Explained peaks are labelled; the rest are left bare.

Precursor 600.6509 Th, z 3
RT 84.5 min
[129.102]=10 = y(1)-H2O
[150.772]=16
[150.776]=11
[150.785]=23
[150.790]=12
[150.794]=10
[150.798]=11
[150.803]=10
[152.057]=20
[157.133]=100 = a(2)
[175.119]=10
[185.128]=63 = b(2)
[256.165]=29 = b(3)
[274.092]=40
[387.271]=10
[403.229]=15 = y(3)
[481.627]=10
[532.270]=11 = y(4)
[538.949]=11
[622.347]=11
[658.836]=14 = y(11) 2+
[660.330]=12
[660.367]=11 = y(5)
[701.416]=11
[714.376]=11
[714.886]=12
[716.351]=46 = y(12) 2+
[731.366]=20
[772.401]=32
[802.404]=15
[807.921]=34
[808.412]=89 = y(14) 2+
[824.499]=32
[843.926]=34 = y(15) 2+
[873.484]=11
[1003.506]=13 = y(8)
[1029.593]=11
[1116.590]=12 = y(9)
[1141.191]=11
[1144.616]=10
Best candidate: LAALDAELDDLKEQQK
P(correct): 99%
PTMs: none
Precursor error: -0.2 ppm
Explained intensity: 51%
Protein match: Clp R domain-containing protein (CHLRE_02g090850v5, A0A2K3E193)
Location: 541-556
Species: Chlamydomonas reinhardtii
Stretches of unproven order: A6-E7, D9-L11, Q14-K16

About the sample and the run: Sample source (organism): Chlamydomonas reinhardtii. The sample: material: soluble secretome of mating gametes; extract: SDS-PAGE gel slice, tryptic digest. Peptides were generated by digestion with trypsin. Instrument = Orbitrap Fusion.